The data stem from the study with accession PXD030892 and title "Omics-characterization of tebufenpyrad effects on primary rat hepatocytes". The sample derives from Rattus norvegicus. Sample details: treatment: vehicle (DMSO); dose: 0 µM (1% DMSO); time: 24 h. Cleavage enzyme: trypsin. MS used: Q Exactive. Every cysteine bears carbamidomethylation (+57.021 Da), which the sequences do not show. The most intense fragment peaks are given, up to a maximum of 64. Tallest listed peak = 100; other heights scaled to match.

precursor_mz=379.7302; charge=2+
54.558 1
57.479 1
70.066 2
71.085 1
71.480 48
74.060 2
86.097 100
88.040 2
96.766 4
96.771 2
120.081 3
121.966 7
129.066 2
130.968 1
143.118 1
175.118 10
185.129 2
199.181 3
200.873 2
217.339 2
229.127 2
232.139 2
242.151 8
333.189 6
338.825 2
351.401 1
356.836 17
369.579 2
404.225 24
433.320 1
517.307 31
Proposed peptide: not identified
Measured neutral mass: 757.446 Da